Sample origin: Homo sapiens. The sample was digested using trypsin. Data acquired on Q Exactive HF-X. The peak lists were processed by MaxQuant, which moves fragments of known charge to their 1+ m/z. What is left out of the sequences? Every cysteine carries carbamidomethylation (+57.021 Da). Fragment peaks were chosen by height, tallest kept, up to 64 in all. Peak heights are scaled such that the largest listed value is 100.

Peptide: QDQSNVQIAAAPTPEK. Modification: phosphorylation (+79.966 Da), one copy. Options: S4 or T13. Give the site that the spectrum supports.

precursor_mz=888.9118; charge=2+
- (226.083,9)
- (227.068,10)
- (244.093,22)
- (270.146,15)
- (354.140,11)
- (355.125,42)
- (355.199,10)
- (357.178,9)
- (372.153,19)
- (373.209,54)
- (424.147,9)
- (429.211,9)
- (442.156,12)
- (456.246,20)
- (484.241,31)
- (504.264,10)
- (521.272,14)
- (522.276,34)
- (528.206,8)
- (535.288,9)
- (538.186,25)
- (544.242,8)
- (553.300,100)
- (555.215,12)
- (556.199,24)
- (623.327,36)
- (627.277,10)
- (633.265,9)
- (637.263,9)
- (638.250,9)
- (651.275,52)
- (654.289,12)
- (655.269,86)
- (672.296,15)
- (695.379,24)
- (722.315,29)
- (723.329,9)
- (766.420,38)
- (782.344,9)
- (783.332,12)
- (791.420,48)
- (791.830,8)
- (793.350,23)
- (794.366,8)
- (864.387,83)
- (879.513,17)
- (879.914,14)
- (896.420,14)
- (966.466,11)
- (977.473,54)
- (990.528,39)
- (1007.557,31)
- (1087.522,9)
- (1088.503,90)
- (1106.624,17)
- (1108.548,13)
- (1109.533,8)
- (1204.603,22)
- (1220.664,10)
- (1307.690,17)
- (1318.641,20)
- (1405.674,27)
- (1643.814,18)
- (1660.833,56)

Agreement with y5 at 651.275, y8 at 864.387 and y9 at 977.473 is found for T13 but not for S4. The peptide is QDQSNVQIAAAPT(+79.97)PEK; the site is T13.

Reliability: firm, 99%
Assigned peaks:
y3: 373.21
y5: 651.28
y6: 722.32
y7: 793.35
y8: 864.39
y9: 977.47
y11: 1204.60
y12: 1318.64
y13: 1405.67
b2: 244.09
b3: 372.15
b6: 672.30
y3-H2O: 355.20
y4-H3PO4: 456.25
y5-H3PO4: 553.30
y5-H2O: 633.27
y7-H3PO4: 695.38
y10-H3PO4: 1007.56
y10-H2O: 1087.52
y10-NH3: 1088.50
y11-H3PO4: 1106.62
y12-H3PO4: 1220.66
y13-H3PO4: 1307.69
b2-H2O: 226.08
b2-NH3: 227.07
b3-H2O: 354.14
b3-NH3: 355.13
b4-NH3: 442.16
b5-H2O: 555.22
b5-NH3: 556.20
b6-H2O: 654.29
b6-NH3: 655.27
b7-H2O: 782.34
b7-NH3: 783.33
b8-NH3: 896.42
b9-H2O: 966.47
b11-H2O: 1108.55
b11-NH3: 1109.53
p-H2O²⁺: 879.91
int. QSNV: 429.21